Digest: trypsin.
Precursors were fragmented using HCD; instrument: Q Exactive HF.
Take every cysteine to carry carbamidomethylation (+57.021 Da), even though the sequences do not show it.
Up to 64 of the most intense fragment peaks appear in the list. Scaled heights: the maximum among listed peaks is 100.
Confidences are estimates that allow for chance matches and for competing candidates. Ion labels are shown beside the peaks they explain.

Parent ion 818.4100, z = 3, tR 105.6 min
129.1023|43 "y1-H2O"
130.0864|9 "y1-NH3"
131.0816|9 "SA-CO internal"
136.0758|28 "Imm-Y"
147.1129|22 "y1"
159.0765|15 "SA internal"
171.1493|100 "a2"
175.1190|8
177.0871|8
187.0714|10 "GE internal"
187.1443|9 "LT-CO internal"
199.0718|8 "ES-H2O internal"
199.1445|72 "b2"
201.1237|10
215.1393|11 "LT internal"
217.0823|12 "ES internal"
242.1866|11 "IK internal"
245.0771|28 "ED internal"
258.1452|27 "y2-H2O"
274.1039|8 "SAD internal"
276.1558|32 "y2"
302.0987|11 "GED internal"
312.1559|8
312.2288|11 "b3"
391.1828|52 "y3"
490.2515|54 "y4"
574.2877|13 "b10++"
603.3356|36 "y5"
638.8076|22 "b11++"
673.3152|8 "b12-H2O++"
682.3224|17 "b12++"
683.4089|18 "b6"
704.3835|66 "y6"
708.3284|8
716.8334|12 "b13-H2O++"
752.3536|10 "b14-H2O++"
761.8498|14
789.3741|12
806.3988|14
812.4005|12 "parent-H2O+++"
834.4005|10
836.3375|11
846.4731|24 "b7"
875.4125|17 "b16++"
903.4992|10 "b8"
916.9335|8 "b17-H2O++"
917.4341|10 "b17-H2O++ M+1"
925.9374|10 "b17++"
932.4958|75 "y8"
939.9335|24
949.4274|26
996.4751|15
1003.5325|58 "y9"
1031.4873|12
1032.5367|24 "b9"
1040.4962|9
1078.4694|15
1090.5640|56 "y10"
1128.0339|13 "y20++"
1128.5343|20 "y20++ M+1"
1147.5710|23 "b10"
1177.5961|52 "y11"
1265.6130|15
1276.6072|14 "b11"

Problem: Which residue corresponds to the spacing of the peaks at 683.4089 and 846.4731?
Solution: Measured gap 163.0642 versus residue mass 163.0633: a match to tyrosine (Y).

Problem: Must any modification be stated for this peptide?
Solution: No, there is none to report.

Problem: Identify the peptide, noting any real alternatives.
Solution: VVIKNEYGEDESSADLTIVDEK (99%)

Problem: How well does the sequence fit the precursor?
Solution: By calculation the m/z is 818.4025, which means an error of +9.2 ppm.

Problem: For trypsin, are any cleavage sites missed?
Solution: 1 skipped, after K4.